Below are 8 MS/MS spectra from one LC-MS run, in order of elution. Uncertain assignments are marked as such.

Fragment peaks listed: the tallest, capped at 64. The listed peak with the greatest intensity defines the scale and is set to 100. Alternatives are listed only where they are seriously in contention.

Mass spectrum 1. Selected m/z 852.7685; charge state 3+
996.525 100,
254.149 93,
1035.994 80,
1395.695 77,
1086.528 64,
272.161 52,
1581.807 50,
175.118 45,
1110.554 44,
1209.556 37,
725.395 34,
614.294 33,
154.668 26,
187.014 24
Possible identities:
1. ASIITPTYQWGEVNPSSTGVVH[+57.0215]R (doubtful)
Fragment matches:
996.525 100 y9+,
254.149 93 b3-H2O+,
1035.994 80 y18++,
1395.695 77 y13+,
1086.528 64 y19++,
272.161 52 b3+,
1581.807 50 y14+,
175.118 45 y1+,
1110.554 44 y10+,
1209.556 37 none,
725.395 34 y6+,
614.294 33 none,
154.668 26 none,
187.014 24 none

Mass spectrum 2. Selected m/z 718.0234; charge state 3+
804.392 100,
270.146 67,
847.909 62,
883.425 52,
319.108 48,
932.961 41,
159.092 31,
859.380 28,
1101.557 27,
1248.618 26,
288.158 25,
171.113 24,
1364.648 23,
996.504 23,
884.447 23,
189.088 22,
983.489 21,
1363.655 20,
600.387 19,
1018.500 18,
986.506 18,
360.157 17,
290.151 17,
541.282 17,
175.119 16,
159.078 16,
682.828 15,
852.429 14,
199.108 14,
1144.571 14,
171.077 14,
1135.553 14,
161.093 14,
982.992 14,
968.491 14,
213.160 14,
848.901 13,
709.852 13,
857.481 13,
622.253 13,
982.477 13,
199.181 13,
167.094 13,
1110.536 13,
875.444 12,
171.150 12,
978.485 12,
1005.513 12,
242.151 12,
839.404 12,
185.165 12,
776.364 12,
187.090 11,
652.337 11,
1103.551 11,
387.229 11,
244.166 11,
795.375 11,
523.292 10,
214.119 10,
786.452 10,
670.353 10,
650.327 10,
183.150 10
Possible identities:
1. TSVVASPFDFDEAE[+57.0215]SLRPK (fairly confident)
Fragment matches:
804.392 100 y13++,
270.146 67 b3-H2O+,
847.909 62 y14++,
883.425 52 y15++,
319.108 48 none,
932.961 41 y16++,
159.092 31 none,
859.380 28 none,
1101.557 27 y9+,
1248.618 26 y10+,
288.158 25 b3+,
171.113 24 internal VA,
1364.648 23 y11+ isotope,
996.504 23 none,
884.447 23 none,
189.088 22 b2+,
983.489 21 none,
1363.655 20 y11+,
600.387 19 y5+,
1018.500 18 none,
986.506 18 none,
360.157 17 internal PFD,
290.151 17 none,
541.282 17 none,
175.119 16 none,
159.078 16 internal AS,
682.828 15 none,
852.429 14 none,
199.108 14 none,
1144.571 14 none,
171.077 14 b2-H2O+,
1135.553 14 none,
161.093 14 a2+,
982.992 14 none,
968.491 14 none,
213.160 14 none,
848.901 13 none,
709.852 13 none,
857.481 13 y7+,
622.253 13 internal PFDFD,
982.477 13 none,
199.181 13 none,
167.094 13 none,
1110.536 13 none,
875.444 12 none,
171.150 12 none,
978.485 12 none,
1005.513 12 none,
242.151 12 none,
839.404 12 y14-NH3++,
185.165 12 none,
776.364 12 none,
187.090 11 none,
652.337 11 none,
1103.551 11 none,
387.229 11 b4+,
244.166 11 y2+,
795.375 11 y13-H2O++,
523.292 10 none,
214.119 10 none,
786.452 10 y6+,
670.353 10 none,
650.327 10 none,
183.150 10 none

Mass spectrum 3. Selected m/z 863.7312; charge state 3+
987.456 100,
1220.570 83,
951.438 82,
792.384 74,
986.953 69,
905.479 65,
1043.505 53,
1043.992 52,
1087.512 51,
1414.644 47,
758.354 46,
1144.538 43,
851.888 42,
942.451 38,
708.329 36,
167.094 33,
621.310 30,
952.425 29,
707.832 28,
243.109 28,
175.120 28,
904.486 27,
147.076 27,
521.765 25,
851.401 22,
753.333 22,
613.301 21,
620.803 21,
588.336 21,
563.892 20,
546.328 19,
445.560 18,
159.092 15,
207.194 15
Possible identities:
1. SSQNSLAAEWTH[+57.0215]GEELPNWYGR (tentative)
Fragment matches:
987.456 100 y16++ isotope,
1220.570 83 y10+,
951.438 82 y15++,
792.384 74 y6+,
986.953 69 y16++,
905.479 65 y7+,
1043.505 53 y17++,
1043.992 52 none,
1087.512 51 none,
1414.644 47 y11+,
758.354 46 y12++,
1144.538 43 none,
851.888 42 none,
942.451 38 y15-H2O++,
708.329 36 y11++ isotope,
167.094 33 none,
621.310 30 none,
952.425 29 none,
707.832 28 y11++,
243.109 28 internal QN,
175.120 28 y1+,
904.486 27 none,
147.076 27 a2+,
521.765 25 none,
851.401 22 y13++,
753.333 22 none,
613.301 21 none,
620.803 21 none,
588.336 21 none,
563.892 20 none,
546.328 19 none,
445.560 18 none,
159.092 15 imm(W),
207.194 15 none

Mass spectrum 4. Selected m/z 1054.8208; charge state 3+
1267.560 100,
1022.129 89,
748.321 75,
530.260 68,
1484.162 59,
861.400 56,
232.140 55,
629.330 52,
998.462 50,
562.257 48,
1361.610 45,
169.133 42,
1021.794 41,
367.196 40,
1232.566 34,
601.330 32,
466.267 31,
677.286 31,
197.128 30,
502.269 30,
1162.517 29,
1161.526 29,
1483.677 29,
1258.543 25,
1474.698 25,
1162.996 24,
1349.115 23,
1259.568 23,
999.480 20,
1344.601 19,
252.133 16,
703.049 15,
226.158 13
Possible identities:
1. VPPTAYPLTGSSD[-18.0106]PC[+57.0215]YIEAYHLADTNDGR (tentative)
2. VPPTAYPLT[-18.0106]GSSDPC[+57.0215]YIEAYHLADTNDGR (doubtful)
3. VPPTAYPLTGS[-18.0106]SDPC[+57.0215]YIEAYHLADTNDGR (doubtful)
4. VPPTAYPLTGSS[-18.0106]DPC[+57.0215]YIEAYHLADTNDGR (doubtful)
Fragment matches under the best match:
1267.560 100 y23++,
1022.129 89 y28+++ isotope,
748.321 75 y7+,
530.260 68 internal PPTAY,
1484.162 59 none,
861.400 56 y8+,
232.140 55 y2+,
629.330 52 b6+,
998.462 50 y9+,
562.257 48 y5+,
1361.610 45 y12+,
169.133 42 a2+,
1021.794 41 y28+++,
367.196 40 internal PPTA,
1232.566 34 y11+,
601.330 32 none,
466.267 31 b5+,
677.286 31 y6+,
197.128 30 b2+,
502.269 30 none,
1162.517 29 y21++,
1161.526 29 y10+,
1483.677 29 y27++,
1258.543 25 y23-H2O++,
1474.698 25 y13+,
1162.996 24 none,
1349.115 23 y24++,
1259.568 23 none,
999.480 20 none,
1344.601 19 y12-NH3+,
252.133 16 none,
703.049 15 none,
226.158 13 none

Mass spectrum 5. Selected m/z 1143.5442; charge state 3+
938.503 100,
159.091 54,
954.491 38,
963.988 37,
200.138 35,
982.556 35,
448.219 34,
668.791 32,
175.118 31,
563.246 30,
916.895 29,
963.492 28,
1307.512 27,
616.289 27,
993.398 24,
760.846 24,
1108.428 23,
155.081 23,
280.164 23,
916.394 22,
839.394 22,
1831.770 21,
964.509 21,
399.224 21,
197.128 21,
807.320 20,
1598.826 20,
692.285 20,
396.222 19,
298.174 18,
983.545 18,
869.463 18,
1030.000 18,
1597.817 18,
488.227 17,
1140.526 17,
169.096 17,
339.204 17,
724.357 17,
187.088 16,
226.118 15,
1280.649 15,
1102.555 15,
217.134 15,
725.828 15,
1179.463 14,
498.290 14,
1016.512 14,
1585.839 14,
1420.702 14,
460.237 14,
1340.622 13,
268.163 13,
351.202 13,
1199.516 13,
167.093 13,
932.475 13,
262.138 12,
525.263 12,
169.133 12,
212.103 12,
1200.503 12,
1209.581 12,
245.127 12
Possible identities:
1. GKPTSLVE[+57.0215]LPFGWQPGIQEGAADWDEDWDK (doubtful)
2. [+57.0215]-GKPTSLVELPFGWQPGIQEGAADWDEDWDK (doubtful)
Fragment matches under the best match:
938.503 100 none,
159.091 54 imm(W),
954.491 38 none,
963.988 37 none,
200.138 35 none,
982.556 35 b9+,
448.219 34 y3+,
668.791 32 none,
175.118 31 none,
563.246 30 y4+,
916.895 29 y16++ isotope,
963.492 28 none,
1307.512 27 y11+,
616.289 27 internal PFGWQ,
993.398 24 y7+,
760.846 24 none,
1108.428 23 y8+,
155.081 23 none,
280.164 23 none,
916.394 22 y16++,
839.394 22 none,
1831.770 21 y16+,
964.509 21 none,
399.224 21 internal LVE[+57.0215],
197.128 21 none,
807.320 20 y6+,
1598.826 20 b14+ isotope,
692.285 20 y5+,
396.222 19 internal QPGI,
298.174 18 none,
983.545 18 none,
869.463 18 b8+,
1030.000 18 none,
1597.817 18 b14+,
488.227 17 internal PFGW,
1140.526 17 none,
169.096 17 b2-NH3+,
339.204 17 none,
724.357 17 none,
187.088 16 none,
226.118 15 none,
1280.649 15 none,
1102.555 15 none,
217.134 15 none,
725.828 15 none,
1179.463 14 y9+,
498.290 14 internal PTSLV,
1016.512 14 none,
1585.839 14 none,
1420.702 14 none,
460.237 14 none,
1340.622 13 none,
268.163 13 internal PGI,
351.202 13 none,
1199.516 13 none,
167.093 13 none,
932.475 13 none,
262.138 12 y2+,
525.263 12 internal PGIQE,
169.133 12 none,
212.103 12 none,
1200.503 12 none,
1209.581 12 none,
245.127 12 none

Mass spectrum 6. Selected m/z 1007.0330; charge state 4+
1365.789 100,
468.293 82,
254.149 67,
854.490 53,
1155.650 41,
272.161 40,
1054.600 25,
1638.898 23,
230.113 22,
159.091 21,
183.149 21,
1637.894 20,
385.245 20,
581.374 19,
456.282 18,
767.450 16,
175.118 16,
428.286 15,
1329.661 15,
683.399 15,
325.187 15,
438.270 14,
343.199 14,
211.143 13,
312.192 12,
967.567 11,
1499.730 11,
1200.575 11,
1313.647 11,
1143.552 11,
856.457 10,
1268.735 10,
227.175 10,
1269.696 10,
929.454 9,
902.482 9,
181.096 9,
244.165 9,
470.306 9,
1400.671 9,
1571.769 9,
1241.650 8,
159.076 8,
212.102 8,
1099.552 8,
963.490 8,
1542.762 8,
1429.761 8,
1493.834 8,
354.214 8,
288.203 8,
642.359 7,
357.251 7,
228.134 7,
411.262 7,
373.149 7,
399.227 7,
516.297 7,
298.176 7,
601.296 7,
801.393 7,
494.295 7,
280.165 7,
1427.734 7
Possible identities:
1. GTLLAWDVSTERPNM[+57.0215]IGITQVGSQPITSISWLPMLR (doubtful)
2. GTLLAWDVSTE[+57.0215]RPNMIGITQVGSQPITSISWLPMLR (doubtful)
Fragment matches under the best match:
1365.789 100 none,
468.293 82 none,
254.149 67 b3-H2O+,
854.490 53 none,
1155.650 41 none,
272.161 40 b3+,
1054.600 25 none,
1638.898 23 none,
230.113 22 none,
159.091 21 imm(W),
183.149 21 none,
1637.894 20 none,
385.245 20 b4+,
581.374 19 none,
456.282 18 b5+,
767.450 16 none,
175.118 16 y1+,
428.286 15 a5+,
1329.661 15 b12+,
683.399 15 none,
325.187 15 internal ITQ-H2O,
438.270 14 b5-H2O+,
343.199 14 internal ITQ,
211.143 13 none,
312.192 12 internal PIT,
967.567 11 none,
1499.730 11 none,
1200.575 11 none,
1313.647 11 none,
1143.552 11 none,
856.457 10 b8+,
1268.735 10 none,
227.175 10 none,
1269.696 10 none,
929.454 9 none,
902.482 9 y7+,
181.096 9 none,
244.165 9 a3+,
470.306 9 none,
1400.671 9 none,
1571.769 9 none,
1241.650 8 none,
159.076 8 b2+,
212.102 8 none,
1099.552 8 none,
963.490 8 none,
1542.762 8 none,
1429.761 8 none,
1493.834 8 none,
354.214 8 none,
288.203 8 y2+,
642.359 7 b6+,
357.251 7 a4+,
228.134 7 none,
411.262 7 none,
373.149 7 internal AWD,
399.227 7 none,
516.297 7 y4+,
298.176 7 none,
601.296 7 none,
801.393 7 none,
494.295 7 none,
280.165 7 none,
1427.734 7 none

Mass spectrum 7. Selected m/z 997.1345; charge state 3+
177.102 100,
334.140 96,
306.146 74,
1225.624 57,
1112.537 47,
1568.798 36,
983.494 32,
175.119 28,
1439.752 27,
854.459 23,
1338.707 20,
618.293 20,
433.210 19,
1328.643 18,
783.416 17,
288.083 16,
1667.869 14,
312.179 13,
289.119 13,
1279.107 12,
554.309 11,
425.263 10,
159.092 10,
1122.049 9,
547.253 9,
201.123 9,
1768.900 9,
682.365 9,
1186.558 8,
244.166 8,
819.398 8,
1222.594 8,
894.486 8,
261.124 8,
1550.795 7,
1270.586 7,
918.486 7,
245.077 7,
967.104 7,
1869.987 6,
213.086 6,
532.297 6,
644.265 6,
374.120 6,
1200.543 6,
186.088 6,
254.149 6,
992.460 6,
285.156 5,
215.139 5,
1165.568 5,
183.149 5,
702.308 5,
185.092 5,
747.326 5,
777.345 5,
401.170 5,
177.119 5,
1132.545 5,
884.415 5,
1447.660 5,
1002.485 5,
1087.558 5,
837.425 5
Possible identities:
1. [+57.0215]-FEVNAEDEETTVETILEEATQEIHR (leaning)
2. FE[+57.0215]VNAEDEETTVETILEEATQEIHR (doubtful)
Fragment matches under the best match:
177.102 100 a1+,
334.140 96 b2+,
306.146 74 a2+,
1225.624 57 y10+,
1112.537 47 y9+,
1568.798 36 y13+,
983.494 32 y8+,
175.119 28 y1+,
1439.752 27 y12+,
854.459 23 y7+,
1338.707 20 y11+,
618.293 20 b5+,
433.210 19 b3+,
1328.643 18 y23++,
783.416 17 y6+,
288.083 16 none,
1667.869 14 y14+,
312.179 13 y2+,
289.119 13 none,
1279.107 12 y22++,
554.309 11 y4+,
425.263 10 y3+,
159.092 10 none,
1122.049 9 y19++,
547.253 9 b4+,
201.123 9 internal TV,
1768.900 9 y15+,
682.365 9 y5+,
1186.558 8 y20++,
244.166 8 none,
819.398 8 none,
1222.594 8 none,
894.486 8 none,
261.124 8 none,
1550.795 7 y13-H2O+,
1270.586 7 y22-NH3++,
918.486 7 none,
245.077 7 internal ED,
967.104 7 none,
1869.987 6 y16+,
213.086 6 none,
532.297 6 none,
644.265 6 none,
374.120 6 internal EDE,
1200.543 6 none,
186.088 6 internal NA,
254.149 6 none,
992.460 6 none,
285.156 5 internal VNA,
215.139 5 internal TI,
1165.568 5 none,
183.149 5 none,
702.308 5 none,
185.092 5 none,
747.326 5 b6+,
777.345 5 none,
401.170 5 none,
177.119 5 none,
1132.545 5 none,
884.415 5 none,
1447.660 5 none,
1002.485 5 none,
1087.558 5 none,
837.425 5 y7-NH3+

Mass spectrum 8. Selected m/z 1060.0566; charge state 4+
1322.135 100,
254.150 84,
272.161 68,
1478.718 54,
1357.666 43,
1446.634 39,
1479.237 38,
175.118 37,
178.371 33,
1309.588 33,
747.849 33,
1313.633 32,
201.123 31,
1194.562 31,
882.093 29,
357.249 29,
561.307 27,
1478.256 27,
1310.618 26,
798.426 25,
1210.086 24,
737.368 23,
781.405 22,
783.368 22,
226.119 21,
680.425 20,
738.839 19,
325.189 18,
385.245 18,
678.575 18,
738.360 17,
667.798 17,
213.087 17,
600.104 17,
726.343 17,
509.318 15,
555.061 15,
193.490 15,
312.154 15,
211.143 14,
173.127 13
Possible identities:
1. ASLLPVVSSLSQVGAIAPQSLESLLESIHDC[+57.0215]LGSTDWVTR picked at isotope +1 (fairly confident)
Fragment matches:
1322.135 100 y23++,
254.150 84 b3-H2O+,
272.161 68 b3+,
1478.718 54 none,
1357.666 43 y24++,
1446.634 39 y12+,
1479.237 38 none,
175.118 37 y1+,
178.371 33 none,
1309.588 33 y11+,
747.849 33 none,
1313.633 32 y23-NH3++,
201.123 31 internal SL,
1194.562 31 y10+,
882.093 29 none,
357.249 29 a4+,
561.307 27 y4+,
1478.256 27 y27++,
1310.618 26 none,
798.426 25 none,
1210.086 24 none,
737.368 23 none,
781.405 22 none,
783.368 22 none,
226.119 21 internal PQ,
680.425 20 b7+,
738.839 19 none,
325.189 18 none,
385.245 18 b4+,
678.575 18 none,
738.360 17 none,
667.798 17 none,
213.087 17 none,
600.104 17 none,
726.343 17 none,
509.318 15 none,
555.061 15 none,
193.490 15 none,
312.154 15 none,
211.143 14 internal LP,
173.127 13 internal SL-CO

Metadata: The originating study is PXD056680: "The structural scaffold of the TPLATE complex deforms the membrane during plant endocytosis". Source organism: Arabidopsis thaliana. Purified TPLATE complex crosslinked with DSSO in solution, reduced, alkylated, Trypsin/LysC digested; nanoLC on 50 cm μPAC C18 column, Orbitrap Fusion Lumos data-dependent acquisition with stepped HCD. Digested with trypsin.